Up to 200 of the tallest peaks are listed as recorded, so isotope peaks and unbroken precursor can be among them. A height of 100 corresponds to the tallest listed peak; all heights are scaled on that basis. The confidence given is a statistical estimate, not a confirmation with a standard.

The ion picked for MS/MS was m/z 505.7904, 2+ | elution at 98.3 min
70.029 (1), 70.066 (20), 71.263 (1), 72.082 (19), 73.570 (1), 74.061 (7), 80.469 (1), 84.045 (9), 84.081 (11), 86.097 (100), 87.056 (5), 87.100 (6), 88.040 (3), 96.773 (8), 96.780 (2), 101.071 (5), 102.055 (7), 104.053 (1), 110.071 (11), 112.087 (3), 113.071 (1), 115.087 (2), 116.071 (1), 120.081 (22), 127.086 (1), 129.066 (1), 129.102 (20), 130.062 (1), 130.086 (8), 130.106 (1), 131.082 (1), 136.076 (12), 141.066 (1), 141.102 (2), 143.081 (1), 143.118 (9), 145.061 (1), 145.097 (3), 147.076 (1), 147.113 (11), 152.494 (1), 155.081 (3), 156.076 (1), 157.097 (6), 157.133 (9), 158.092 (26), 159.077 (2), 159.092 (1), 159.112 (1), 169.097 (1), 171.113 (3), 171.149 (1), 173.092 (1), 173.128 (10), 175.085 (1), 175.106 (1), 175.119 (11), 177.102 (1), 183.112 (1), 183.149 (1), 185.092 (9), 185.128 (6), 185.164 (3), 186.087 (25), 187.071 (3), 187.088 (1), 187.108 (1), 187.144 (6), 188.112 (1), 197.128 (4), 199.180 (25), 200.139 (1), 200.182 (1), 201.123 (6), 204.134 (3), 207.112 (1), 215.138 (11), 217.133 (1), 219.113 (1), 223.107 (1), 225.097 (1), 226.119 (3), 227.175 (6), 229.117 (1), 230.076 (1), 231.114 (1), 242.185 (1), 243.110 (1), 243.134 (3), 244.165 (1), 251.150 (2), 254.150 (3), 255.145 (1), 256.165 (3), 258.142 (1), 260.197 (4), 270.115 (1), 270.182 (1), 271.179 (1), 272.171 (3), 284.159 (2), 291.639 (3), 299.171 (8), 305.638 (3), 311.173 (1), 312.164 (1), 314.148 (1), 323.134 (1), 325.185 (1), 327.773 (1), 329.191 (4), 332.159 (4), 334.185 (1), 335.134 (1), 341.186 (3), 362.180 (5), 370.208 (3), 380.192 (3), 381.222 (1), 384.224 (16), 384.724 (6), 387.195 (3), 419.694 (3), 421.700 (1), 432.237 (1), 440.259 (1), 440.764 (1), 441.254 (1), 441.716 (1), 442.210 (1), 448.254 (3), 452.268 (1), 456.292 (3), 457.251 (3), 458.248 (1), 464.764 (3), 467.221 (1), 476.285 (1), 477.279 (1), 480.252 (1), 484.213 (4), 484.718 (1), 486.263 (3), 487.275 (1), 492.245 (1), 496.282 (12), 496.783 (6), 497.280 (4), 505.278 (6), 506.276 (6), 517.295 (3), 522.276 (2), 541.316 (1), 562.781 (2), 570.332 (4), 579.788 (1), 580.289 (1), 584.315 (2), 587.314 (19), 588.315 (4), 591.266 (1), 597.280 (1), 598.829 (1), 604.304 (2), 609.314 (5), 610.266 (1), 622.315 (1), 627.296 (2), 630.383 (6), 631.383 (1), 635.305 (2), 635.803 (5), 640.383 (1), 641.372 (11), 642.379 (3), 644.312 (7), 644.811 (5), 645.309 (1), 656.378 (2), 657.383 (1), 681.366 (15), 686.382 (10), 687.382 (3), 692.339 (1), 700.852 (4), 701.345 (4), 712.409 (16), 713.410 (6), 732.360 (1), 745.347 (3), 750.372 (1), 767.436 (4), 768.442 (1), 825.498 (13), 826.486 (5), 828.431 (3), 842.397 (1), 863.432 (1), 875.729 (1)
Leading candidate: (+57.02)-GALAAIQGPR
Reliability: 70%
Fragment assignments: 86.097 (imm(L/I)); 158.092 (a2); 186.087 (b2); 70.066 (imm(P)); 712.409 (y7); 384.224 (AAIQ internal); 825.498 (y8); 641.372 (y6); 175.119 (y1); 84.045 (imm(Q-NH3)); 299.171 (b3); 713.410 (y7 13C); 87.100 (imm(L/I) 13C); 87.056 (a1); 101.071 (imm(Q)); 570.332 (y5); 329.191 (y3); 457.251 (y4); 370.208 (b4); 272.171 (y2); 642.379 (y6 13C); 256.165 (ALA internal); 112.087 (imm(R-NH3)); 255.145 (y2-NH3); 440.259 (y9-NH3^2); 271.179 (a3); 187.088 (b2 13C); 312.164 (y3-NH3)

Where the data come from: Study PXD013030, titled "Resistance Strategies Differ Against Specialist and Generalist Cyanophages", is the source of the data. The sample: organism: Synechococcus; treatment: cyanophage infection. The protease here was trypsin. Instrument: Q Exactive, HCD.